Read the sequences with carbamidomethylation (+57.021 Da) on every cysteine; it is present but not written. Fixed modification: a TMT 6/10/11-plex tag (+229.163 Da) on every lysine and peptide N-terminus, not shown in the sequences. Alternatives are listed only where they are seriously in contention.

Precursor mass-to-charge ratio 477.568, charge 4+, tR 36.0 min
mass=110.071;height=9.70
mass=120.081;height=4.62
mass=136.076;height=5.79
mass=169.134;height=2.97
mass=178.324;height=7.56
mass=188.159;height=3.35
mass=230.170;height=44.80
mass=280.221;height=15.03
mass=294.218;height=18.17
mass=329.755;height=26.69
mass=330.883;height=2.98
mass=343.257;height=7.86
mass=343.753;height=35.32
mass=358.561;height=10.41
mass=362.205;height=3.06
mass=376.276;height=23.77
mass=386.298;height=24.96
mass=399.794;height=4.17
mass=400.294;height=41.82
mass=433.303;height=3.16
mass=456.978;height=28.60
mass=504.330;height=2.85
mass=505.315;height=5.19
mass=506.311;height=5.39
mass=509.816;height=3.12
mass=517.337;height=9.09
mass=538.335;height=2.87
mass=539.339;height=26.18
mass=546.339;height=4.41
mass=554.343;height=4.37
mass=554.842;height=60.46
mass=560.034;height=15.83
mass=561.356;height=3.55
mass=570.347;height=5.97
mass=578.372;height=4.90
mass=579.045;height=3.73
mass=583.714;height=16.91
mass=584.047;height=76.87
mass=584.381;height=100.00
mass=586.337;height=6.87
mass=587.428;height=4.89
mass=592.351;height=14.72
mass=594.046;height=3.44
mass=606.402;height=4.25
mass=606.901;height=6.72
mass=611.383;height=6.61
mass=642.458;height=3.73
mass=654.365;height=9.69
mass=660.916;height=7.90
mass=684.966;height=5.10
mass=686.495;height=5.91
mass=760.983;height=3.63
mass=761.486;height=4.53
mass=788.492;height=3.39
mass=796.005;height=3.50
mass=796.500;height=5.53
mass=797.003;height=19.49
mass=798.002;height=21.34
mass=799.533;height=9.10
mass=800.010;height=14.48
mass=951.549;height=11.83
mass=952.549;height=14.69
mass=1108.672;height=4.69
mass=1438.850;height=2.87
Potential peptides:
- KVIPKDYK: firm
Mods: only the fixed ones
Formula: C79[13C]16H159N15[15N]4O20
Calculated mass: 1906.2427 Da
Intensity explained: 39%
Bonds covered: 7 of 7
Order not shown by the fragments: none
Annotation: 136.08: Imm-Y, 230.17: whole tag, 294.22: b1++, 343.75: b2++, 376.28: y1, 400.29: b3++, 456.98: b6+++, 506.31: y4++, 539.34: y2, 554.84: y5++, 570.35: int(PKD), 587.43: b1, 611.38: y6++, 654.37: y3, 660.92: y7++, 684.97: b6++, 686.50: b2, 1108.67: y5

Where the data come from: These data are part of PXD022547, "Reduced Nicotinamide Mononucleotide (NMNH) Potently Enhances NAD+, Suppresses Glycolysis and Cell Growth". Material from Homo sapiens was analysed. Conditions of this sample: material: cultured cells. Protease used: trypsin. MS2 spectra: HCD, acquired on Orbitrap Fusion Lumos.